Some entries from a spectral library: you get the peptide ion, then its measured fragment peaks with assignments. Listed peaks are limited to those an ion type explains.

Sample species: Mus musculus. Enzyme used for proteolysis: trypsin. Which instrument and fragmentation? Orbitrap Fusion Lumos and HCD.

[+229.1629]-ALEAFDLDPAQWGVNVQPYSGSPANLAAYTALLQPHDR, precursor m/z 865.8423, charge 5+
120.081	135	F immonium
136.076	65	Y immonium
141.102	54	internal PA-CO
159.092	64	W immonium
169.097	82	internal PA
175.119	69	y1
186.124	97	internal VN-CO
201.123	66	internal DL-CO
214.119	57	internal VN
228.134	37	internal VQ
229.118	53	internal DL
230.170	45	cleaved tag
233.128	107	internal PY-CO
235.119	26	internal PH
244.108	30	internal WG
261.123	44	internal PY
263.103	69	internal FD
271.140	63	internal GVN
273.212	26	a1
283.140	105	internal PAN
284.124	27	internal DPA
297.156	215	internal PAQ
301.207	70	b1
318.145	25	y5-NH3 2+
334.140	30	internal AFD
344.145	27	internal DLD
348.156	37	internal EAF
370.208	47	internal GVNV
386.296	22	a2
396.224	46	internal PANL
412.183	23	internal DPAQ
414.292	95	b2
457.220	35	internal WGVN
467.261	36	internal PANLA
483.235	41	internal PAQW
492.209	51	internal PYSGS
507.231	51	y4-NH3
515.339	39	a3
524.258	425	y4
538.299	25	internal PANLAA
540.257	47	internal PAQWG
543.334	316	b3
586.376	35	a4
596.361	22	b4-H2O
614.371	447	b4
634.306	29	y5-H2O
635.290	49	y5-NH3
639.325	92	internal PAQWGV
652.316	146	y5
733.444	43	a5
761.440	187	b5
765.400	186	y6
876.467	819	b6
949.521	201	y8
989.551	154	b7
1050.569	302	y9
1086.568	41	b8-H2O
1104.577	999	b8
1113.062	31	y21-NH3 2+
1121.566	76	y21 2+
1176.590	24	y22-H2O 2+
1213.632	294	y10
1272.667	77	b10
1284.670	348	y11
1355.707	351	y12
1400.726	67	b11
1468.791	85	y13
1582.833	61	y14
1653.869	30	y15
1750.923	117	y16
Conf.: 0.99